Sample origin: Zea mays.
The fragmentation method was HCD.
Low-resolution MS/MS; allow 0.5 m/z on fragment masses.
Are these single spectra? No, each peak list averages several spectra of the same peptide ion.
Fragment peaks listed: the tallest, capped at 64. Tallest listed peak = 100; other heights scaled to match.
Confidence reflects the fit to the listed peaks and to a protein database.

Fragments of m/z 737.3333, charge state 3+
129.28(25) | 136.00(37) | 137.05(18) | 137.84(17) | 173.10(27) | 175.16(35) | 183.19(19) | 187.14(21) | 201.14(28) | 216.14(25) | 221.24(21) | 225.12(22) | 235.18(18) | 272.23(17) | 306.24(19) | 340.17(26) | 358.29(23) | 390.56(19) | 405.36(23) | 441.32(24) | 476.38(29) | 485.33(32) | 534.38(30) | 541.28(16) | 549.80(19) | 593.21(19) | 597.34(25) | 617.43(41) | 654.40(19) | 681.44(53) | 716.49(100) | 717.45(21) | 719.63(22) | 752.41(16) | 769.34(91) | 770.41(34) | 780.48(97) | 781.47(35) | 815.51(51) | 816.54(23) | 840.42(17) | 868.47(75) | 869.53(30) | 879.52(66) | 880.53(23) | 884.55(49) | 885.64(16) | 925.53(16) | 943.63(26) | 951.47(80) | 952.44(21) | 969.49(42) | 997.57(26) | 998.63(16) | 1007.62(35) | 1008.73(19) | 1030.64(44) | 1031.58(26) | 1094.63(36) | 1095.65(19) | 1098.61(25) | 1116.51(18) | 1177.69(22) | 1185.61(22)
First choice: SHDEQGDVTFSQVVM[Oxidation]EVMR
Certainty: 98%
Backbone bonds with an ion: 17 of 18
Order taken from the database: S1-H2
Identified fragments: y1+ at 175.16, y2+ at 306.24, y3+ at 405.36, y4+ at 534.38, y5+ at 681.44, y6+ at 780.48, y7+ at 879.52, y8+ at 1007.62, y9+ at 1094.63, b2+ at 225.12, b3+ at 340.17, b4++ at 235.18, b5+ at 597.34, b6+ at 654.40, b7+ at 769.34, b8+ at 868.47, b9+ at 969.49, b9++ at 485.33, b10+ at 1116.51, b7-NH3+ at 752.41, b9-H2O+ at 951.47, b9-H2O++ at 476.38, b10-H2O++ at 549.80, b11-H2O+ at 1185.61, a8+ at 840.42, b7+ isotope at 770.41, y6+ isotope at 781.47, b8+ isotope at 869.53, y7+ isotope at 880.53, b9-H2O+ isotope at 952.44, y8+ isotope at 1008.73, y9+ isotope at 1095.65